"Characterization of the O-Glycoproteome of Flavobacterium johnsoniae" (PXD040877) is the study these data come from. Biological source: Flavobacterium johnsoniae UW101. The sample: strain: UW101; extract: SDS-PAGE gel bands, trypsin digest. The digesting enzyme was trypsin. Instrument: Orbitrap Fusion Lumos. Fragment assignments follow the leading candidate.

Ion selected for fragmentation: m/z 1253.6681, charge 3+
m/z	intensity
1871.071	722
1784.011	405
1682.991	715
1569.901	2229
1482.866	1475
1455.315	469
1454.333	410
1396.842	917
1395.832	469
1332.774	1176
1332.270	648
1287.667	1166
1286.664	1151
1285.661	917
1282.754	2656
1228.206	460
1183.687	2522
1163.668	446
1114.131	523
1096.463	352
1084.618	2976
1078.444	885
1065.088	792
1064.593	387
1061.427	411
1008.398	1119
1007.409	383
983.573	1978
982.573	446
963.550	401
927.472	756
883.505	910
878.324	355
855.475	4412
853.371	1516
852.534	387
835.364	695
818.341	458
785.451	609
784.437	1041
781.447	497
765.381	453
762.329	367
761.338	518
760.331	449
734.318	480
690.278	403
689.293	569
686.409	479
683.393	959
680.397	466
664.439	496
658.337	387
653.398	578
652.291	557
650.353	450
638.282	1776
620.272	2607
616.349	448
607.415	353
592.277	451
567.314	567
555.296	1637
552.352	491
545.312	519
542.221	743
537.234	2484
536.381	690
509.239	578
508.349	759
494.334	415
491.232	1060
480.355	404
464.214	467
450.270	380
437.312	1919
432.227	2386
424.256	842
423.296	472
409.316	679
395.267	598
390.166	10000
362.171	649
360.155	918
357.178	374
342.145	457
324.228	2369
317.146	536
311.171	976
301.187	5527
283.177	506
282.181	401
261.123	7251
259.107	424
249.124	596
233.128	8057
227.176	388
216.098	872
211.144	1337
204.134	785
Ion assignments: y2 +GK = 204.134, y3 +P = 301.187, y4 +M = 432.227, y5 +I = 545.312, y6 +A = 616.349, y9 +PAA = 855.475, y10 +K = 983.573, y11 +T = 1084.618, y12 +V = 1183.687, y13 +V = 1282.754, y14 +I = 1395.832, y15 +S = 1482.866, y16 +S = 1569.901, y16^2 = 785.451, y17 +L = 1682.991, y19 +ST = 1871.071, y22^2 +GAE = 1064.593, y23^2 +V = 1114.131, y27^2 = 1332.270, b2 +[+26.0157]-SF = 261.123, b3 +E = 390.166, b4 +F = 537.234, b5 +T = 638.282, b7 +NT = 853.371, b10 +GDA = 1096.463, y3-18 = 283.177, b5-18 = 620.272, b6-18 = 734.318, b7-18 = 835.364, b9-18 = 1007.409, b9-17 = 1008.398, b10-18 = 1078.444, a2 = 233.128, a3 = 362.171, a4 = 509.239, PL internal = 211.144, TN internal = 216.098, LL internal = 227.176, FT internal = 249.124, APL internal = 282.181, PAAA internal = 311.171, TNT internal = 317.146, PLL internal = 324.228, VGAE internal = 357.178, APLL internal = 395.267, PAAAI internal = 424.256, PLLI internal = 437.312, FTNT internal = 464.214, PLLIV internal = 536.381, PAAAIM internal = 555.296, y22^2 iso1 = 1065.088, y27^2 iso1 = 1332.774
Best match: [+26.0157]-SFEFTNTGDAPLLIVGAESTLSSIVVTKPAAAIMPGK
Confidence: probable, 90%
PTMs: an acetaldehyde adduct on the N-terminus
Monoisotopic mass: 3757.9852 Da
Matched intensity: 76%
Bond coverage: 23 of 36
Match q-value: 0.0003
Protein: DUF1573 domain-containing protein (Fjoh_2277, A5FHL9)
Location: 60-96
Species: Flavobacterium johnsoniae
Residues whose order the peaks leave open: S1-F2, N6-T7, G8-A10, P11-I14, G16-E18, S19-T20, P29-A31, G36-K37